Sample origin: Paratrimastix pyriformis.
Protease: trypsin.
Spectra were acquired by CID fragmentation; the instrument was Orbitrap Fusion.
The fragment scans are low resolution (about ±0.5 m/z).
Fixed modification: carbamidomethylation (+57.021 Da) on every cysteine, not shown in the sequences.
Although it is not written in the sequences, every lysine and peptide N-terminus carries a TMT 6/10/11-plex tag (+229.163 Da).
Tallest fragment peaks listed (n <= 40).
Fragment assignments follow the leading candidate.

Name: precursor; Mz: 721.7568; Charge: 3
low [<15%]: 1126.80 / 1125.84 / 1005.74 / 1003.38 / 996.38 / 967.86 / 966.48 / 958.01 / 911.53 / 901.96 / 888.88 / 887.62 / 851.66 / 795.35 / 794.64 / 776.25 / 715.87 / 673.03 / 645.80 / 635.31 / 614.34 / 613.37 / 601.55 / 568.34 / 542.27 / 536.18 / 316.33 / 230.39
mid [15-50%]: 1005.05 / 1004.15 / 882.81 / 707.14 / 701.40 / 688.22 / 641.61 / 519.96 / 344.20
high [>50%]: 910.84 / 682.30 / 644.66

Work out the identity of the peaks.
1125.84 [y8], 641.61 [y9²⁺ +R], 776.25 [y12²⁺ +PGD], 910.84 [y15²⁺ +PTA], 344.20 [b1 +N], 542.27 [b3 +PT], 613.37 [b4 +A], 519.96 [b8²⁺], 568.34 [b9²⁺ +P], 536.18 [b11³⁺ +IK], 966.48 [b14²⁺ +PVE], 644.66 [b14³⁺], 682.30 [b15³⁺ +I], 794.64 [b11-H2O²⁺], 316.33 [a1], 601.55 [b13³⁺ or y15-H2O³⁺], 715.87 [parent-H2O³⁺], 614.34 [b4 M+1]

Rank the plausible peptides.
NPTAPGDRPIKPVEIT
Probability: 0.99

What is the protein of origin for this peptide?
peptidylprolyl isomerase (PAPYR_6944, A0ABQ8UJG5), residues 152 to 167.

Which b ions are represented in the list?
b1, b3, b4, b8, b9, b11, b14 and b15.